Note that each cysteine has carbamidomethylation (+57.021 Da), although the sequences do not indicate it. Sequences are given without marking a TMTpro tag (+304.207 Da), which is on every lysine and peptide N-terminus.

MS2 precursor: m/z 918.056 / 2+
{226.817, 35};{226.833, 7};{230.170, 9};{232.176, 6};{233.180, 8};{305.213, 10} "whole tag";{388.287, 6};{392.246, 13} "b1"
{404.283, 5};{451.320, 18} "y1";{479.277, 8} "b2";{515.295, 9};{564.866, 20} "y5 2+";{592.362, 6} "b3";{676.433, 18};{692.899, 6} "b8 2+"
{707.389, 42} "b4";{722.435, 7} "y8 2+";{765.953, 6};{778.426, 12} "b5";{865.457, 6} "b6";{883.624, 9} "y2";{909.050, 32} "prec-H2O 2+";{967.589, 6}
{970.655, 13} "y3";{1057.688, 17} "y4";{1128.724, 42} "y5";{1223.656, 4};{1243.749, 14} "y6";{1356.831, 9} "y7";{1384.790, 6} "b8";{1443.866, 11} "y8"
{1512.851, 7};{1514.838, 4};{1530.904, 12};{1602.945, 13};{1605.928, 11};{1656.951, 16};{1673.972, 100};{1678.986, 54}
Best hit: SSLDASSKK
Match confidence: 99%
Calculated monoisotopic mass: 1834.0982 Da | Bonds covered: 8 of 8 | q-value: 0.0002 | Protein: Peptidoglycan-associated lipoprotein (pal, Q6MQ51) | Location: 71-79 | Neutral mass: 1834.097 Da | Residues the ladder does not order: none

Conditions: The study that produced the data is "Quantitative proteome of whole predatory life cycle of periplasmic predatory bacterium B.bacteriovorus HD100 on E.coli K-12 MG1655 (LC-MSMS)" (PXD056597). organism=Bdellovibrio bacteriovorus HD100. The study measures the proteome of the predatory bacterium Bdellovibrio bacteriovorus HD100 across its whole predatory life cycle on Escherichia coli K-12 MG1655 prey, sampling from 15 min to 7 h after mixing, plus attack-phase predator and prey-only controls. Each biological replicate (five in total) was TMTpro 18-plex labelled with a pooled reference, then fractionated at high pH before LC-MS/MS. Peptides were produced with trypsin as the protease. MS/MS acquired on Orbitrap Fusion Lumos.